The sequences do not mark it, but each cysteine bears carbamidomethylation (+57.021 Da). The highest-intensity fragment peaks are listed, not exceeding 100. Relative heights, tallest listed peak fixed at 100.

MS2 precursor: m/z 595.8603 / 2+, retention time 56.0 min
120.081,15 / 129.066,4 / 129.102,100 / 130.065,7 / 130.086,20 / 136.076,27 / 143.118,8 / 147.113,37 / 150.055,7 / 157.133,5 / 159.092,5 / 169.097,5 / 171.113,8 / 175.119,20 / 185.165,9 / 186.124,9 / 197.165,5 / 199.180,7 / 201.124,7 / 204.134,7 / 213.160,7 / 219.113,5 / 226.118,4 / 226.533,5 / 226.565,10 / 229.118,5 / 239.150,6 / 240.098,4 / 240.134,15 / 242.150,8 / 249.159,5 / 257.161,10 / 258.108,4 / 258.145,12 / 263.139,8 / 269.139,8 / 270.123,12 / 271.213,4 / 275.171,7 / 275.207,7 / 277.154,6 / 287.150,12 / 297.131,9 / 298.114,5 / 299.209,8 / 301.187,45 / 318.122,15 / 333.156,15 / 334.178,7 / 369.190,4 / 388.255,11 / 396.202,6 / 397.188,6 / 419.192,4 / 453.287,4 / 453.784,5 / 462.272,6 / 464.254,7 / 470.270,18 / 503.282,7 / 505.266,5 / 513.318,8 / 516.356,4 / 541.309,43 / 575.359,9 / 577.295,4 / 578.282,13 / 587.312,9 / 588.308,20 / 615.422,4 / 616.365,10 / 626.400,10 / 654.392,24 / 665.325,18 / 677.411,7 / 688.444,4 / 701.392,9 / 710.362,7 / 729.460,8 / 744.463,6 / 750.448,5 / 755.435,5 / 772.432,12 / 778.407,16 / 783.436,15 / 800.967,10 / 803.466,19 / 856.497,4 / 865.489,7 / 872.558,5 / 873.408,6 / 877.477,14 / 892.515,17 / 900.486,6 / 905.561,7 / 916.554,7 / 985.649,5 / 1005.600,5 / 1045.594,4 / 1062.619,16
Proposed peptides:
* KGIYIIDLQK (confident)
Elemental formula: C56H95N13O15 | Precursor mass error: -0.8 ppm | Share of listed intensity explained: 34% | Bonds covered: 9 of 9 | Protein's organism: Fervidobacterium pennivorans | Neutral mass: 1189.706 Da
Ions assigned:
| m/z | ion |
|---|---|
| 129.102 | y1-H2O |
| 130.086 | y1-NH3 |
| 136.076 | immonium Y |
| 147.113 | y1 |
| 169.097 | b2-NH3 |
| 186.124 | b2 |
| 257.161 | y2-H2O |
| 258.145 | y2-NH3 |
| 271.213 | a3 |
| 275.171 | y2 |
| 299.209 | b3 |
| 334.178 | int(GIY) |
| 388.255 | y3 |
| 462.272 | b4 |
| 503.282 | y4 |
| 505.266 | int(YIID) |
| 575.359 | b5 |
| 616.365 | y5 |
| 688.444 | b6 |
| 803.466 | b7 |
| 892.515 | y7 |
| 916.554 | b8 |
| 1005.600 | y8 |
| 1045.594 | y9-NH3 |
| 1062.619 | y9 |
Probable second peptide in the scan: QWVISNYPGK (2+), giving y2 204.134, y3 301.187, y4 464.254, y6 665.325, y7 778.407, y8 877.477

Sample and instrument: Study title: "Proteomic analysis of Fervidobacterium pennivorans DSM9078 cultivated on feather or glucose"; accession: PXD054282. Sample source (organism): Fervidobacterium pennivorans DSM 9078. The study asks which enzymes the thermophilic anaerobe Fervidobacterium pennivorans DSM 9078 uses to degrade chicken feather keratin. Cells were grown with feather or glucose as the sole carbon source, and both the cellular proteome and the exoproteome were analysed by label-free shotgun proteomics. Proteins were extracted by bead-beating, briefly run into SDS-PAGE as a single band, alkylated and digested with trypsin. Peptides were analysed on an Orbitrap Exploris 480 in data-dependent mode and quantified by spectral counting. Recorded for this sample: strain: DSM 9078; genome: CP003260. Protein digestion was performed with trypsin. What were the spectra measured on? Orbitrap Exploris 480.